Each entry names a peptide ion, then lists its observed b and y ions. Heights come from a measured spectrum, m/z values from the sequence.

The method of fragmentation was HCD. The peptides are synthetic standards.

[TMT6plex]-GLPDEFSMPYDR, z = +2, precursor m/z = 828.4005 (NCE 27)
mz 175.119 abund 96 <y1>
mz 287.192 abund 21 <b1>
mz 290.146 abund 3 <y2>
mz 400.276 abund 100 <b2>
mz 550.262 abund 18 <y4>
mz 612.355 abund 70 <b4>
mz 681.302 abund 4 <y5>
mz 741.398 abund 23 <b5>
mz 768.334 abund 7 <y6>
mz 888.466 abund 7 <b6>
mz 915.403 abund 20 <y7>
mz 975.498 abund 11 <b7>
mz 1044.446 abund 43 <y8>
mz 1106.539 abund 31 <b8>
mz 1159.472 abund 3 <y9>
mz 1256.525 abund 57 <y10>
mz 1369.609 abund 4 <y11>
mz 1481.682 abund 26 <b11>

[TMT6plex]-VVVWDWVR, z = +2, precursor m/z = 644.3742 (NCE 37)
mz 175.119 abund 53 <y1>
mz 274.187 abund 5 <y2>
mz 329.239 abund 37 <b1>
mz 428.307 abund 30 <b2>
mz 460.267 abund 94 <y3>
mz 527.375 abund 33 <b3>
mz 575.294 abund 4 <y4>
mz 713.455 abund 9 <b4>
mz 761.373 abund 9 <y5>
mz 828.482 abund 100 <b5>
mz 860.441 abund 15 <y6>
mz 959.510 abund 35 <y7>
mz 1014.561 abund 15 <b6>
mz 1113.629 abund 7 <b7>

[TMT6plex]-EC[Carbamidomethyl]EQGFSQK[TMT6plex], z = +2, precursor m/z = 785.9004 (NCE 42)
mz 359.213 abund 86 <b1>
mz 376.276 abund 100 <y1>
mz 504.334 abund 42 <y2>
mz 519.243 abund 50 <b2>
mz 591.366 abund 53 <y3>
mz 648.286 abund 71 <b3>
mz 738.435 abund 22 <y4>
mz 776.345 abund 50 <b4>
mz 795.456 abund 46 <y5>
mz 833.366 abund 61 <b5>
mz 923.515 abund 14 <y6>
mz 980.435 abund 35 <b6>
mz 1052.557 abund 11 <y7>
mz 1067.467 abund 20 <b7>
mz 1195.525 abund 15 <b8>
mz 1212.588 abund 16 <y8>

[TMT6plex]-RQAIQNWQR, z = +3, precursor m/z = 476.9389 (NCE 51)
mz 175.119 abund 100 <y1>
mz 193.639 abund 28 <b1²⁺>
mz 257.669 abund 24 <b2²⁺>
mz 293.187 abund 21 <b3²⁺>
mz 303.178 abund 15 <y2>
mz 349.729 abund 8 <b4²⁺>
mz 386.271 abund 55 <b1>
mz 413.758 abund 19 <b5²⁺>
mz 470.780 abund 7 <b6²⁺>
mz 489.257 abund 14 <y3>
mz 514.330 abund 12 <b2>
mz 585.367 abund 13 <b3>
mz 603.300 abund 11 <y4>
mz 698.451 abund 8 <b4>
mz 731.358 abund 11 <y5>
mz 826.510 abund 4 <b5>
mz 915.480 abund 3 <y7>
mz 940.553 abund 4 <b6>

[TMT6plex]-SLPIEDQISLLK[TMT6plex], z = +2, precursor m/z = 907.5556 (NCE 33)
mz 317.202 abund 50 <b1>
mz 376.276 abund 87 <y1>
mz 430.286 abund 100 <b2>
mz 489.360 abund 27 <y2>
mz 527.339 abund 6 <b3>
mz 602.444 abund 18 <y3>
mz 640.423 abund 16 <b4>
mz 689.476 abund 33 <y4>
mz 692.916 abund 8 <y10²⁺>
mz 769.466 abund 21 <b5>
mz 802.560 abund 13 <y5>
mz 884.493 abund 47 <b6>
mz 930.619 abund 45 <y6>
mz 1012.551 abund 16 <b7>
mz 1045.646 abund 17 <y7>
mz 1125.635 abund 7 <b8>
mz 1174.688 abund 13 <y8>
mz 1212.667 abund 12 <b9>
mz 1287.772 abund 6 <y9>
mz 1325.751 abund 7 <b10>
mz 1384.825 abund 64 <y10>
mz 1438.835 abund 12 <b11>

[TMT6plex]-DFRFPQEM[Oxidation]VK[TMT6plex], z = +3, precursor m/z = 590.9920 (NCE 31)
mz 238.176 abund 3 <y2²⁺>
mz 311.693 abund 3 <y3²⁺>
mz 324.687 abund 59 <b3²⁺>
mz 345.197 abund 94 <b1>
mz 376.276 abund 70 <y1>
mz 398.221 abund 34 <b4²⁺>
mz 446.748 abund 8 <b5²⁺>
mz 475.344 abund 46 <y2>
mz 488.770 abund 27 <y6²⁺>
mz 492.266 abund 8 <b2>
mz 510.777 abund 21 <b6²⁺>
mz 562.305 abund 14 <y7²⁺>
mz 575.298 abund 79 <b7²⁺>
mz 622.380 abund 37 <y3>
mz 640.355 abund 32 <y8²⁺>
mz 648.367 abund 4 <b3>
mz 648.816 abund 13 <b8²⁺>
mz 698.350 abund 8 <b9²⁺>
mz 713.889 abund 100 <y9²⁺>
mz 751.422 abund 28 <y4>
mz 795.435 abund 4 <b4>
mz 879.481 abund 6 <y5>
mz 976.534 abund 15 <y6>
mz 1123.602 abund 4 <y7>
mz 1149.589 abund 6 <b7>

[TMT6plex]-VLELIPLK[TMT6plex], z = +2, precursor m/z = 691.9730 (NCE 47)
mz 329.239 abund 78 <b1>
mz 376.276 abund 55 <y1>
mz 442.323 abund 35 <b2>
mz 489.360 abund 10 <y2>
mz 571.365 abund 100 <b3>
mz 586.413 abund 59 <y3>
mz 684.449 abund 37 <b4>
mz 699.497 abund 6 <y4>
mz 797.533 abund 6 <b5>

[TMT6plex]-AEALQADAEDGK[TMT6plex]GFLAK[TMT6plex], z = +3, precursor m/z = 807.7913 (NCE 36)
mz 301.207 abund 15 <b1>
mz 376.276 abund 19 <y1>
mz 430.250 abund 26 <b2>
mz 447.313 abund 15 <y2>
mz 501.287 abund 26 <b3>
mz 560.397 abund 11 <y3>
mz 561.376 abund 4 <y6²⁺>
mz 589.887 abund 100 <y7²⁺>
mz 614.371 abund 25 <b4>
mz 647.400 abund 15 <y8²⁺>
mz 707.465 abund 6 <y4>
mz 711.922 abund 4 <y9²⁺>
mz 742.430 abund 22 <b5>
mz 747.440 abund 47 <y10²⁺>
mz 764.487 abund 19 <y5>
mz 804.953 abund 7 <y11²⁺>
mz 813.467 abund 9 <b6>
mz 829.443 abund 12 <b12²⁺>
mz 840.472 abund 12 <y12²⁺>
mz 857.954 abund 6 <b13²⁺>
mz 904.501 abund 11 <y13²⁺>
mz 928.494 abund 38 <b7>
mz 931.488 abund 9 <b14²⁺>
mz 961.043 abund 11 <y14²⁺>
mz 988.030 abund 9 <b15²⁺>
mz 996.562 abund 9 <y15²⁺>
mz 999.531 abund 6 <b8>
mz 1023.549 abund 8 <b16²⁺>
mz 1061.083 abund 8 <y16²⁺>
mz 1128.573 abund 8 <b9>
mz 1178.766 abund 7 <y7>
mz 1243.600 abund 36 <b10>
mz 1293.793 abund 3 <y8>
mz 1300.622 abund 2 <b11>
mz 1422.836 abund 2 <y9>
mz 1493.873 abund 2 <y10>
mz 1608.900 abund 2 <y11>
mz 1679.937 abund 2 <y12>